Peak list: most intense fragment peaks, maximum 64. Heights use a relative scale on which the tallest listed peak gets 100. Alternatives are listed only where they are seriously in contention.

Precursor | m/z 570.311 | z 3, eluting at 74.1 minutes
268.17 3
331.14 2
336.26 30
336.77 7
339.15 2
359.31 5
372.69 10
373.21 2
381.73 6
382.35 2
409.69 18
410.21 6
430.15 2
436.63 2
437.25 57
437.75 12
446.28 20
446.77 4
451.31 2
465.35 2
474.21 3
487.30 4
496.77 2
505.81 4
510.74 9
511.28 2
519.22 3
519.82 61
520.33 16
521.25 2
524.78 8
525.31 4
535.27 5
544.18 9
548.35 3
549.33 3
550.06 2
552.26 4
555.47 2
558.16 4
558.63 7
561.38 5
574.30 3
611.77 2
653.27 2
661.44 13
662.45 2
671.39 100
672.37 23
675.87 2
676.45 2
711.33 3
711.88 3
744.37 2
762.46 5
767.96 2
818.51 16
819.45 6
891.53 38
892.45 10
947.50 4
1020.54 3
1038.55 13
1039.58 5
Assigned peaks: y3 at 359.31, y5 at 487.30, y6 at 574.30, y7 at 671.39, y7^2 at 336.26, y8 at 818.51, y8^2 at 409.69, y9 at 947.50, y9^2 at 474.21, y10^2 at 524.78, b3 at 548.35, b4 at 661.44, b5 at 762.46, b6 at 891.53, b6^2 at 446.28, b7 at 1038.55, b7^2 at 519.82, b11^2 at 675.87, b13^2 at 767.96, b7-H2O at 1020.54, b7-H2O^2 at 510.74, b4+i at 662.45, y7+i at 672.37, y8+i at 819.45, b6+i at 892.45, b7+i at 1039.58
Best candidate: [+304.2071]-GDALTEFPSGAALR
Reliability: 99%
Chemical formula: C69[13C]7H122N18[15N]2O24
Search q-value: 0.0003
Source protein: Histidinol dehydrogenase (hisD, A0A291Q5H6)
Position in protein: 9-22
Taxon: Streptomyces formicae

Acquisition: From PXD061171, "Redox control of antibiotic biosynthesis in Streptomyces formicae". Sample species: Streptomyces formicae. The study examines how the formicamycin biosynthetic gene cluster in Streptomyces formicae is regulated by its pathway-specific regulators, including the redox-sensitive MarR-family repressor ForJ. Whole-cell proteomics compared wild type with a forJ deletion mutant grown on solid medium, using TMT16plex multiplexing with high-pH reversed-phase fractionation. The sample: material: whole-cell biomass; medium: SFM agar; time: 5 days growth. Protease: trypsin. Note that the data were acquired on Orbitrap Eclipse with CID fragmentation. Fragments were measured at unit resolution, so match them within 0.5 m/z.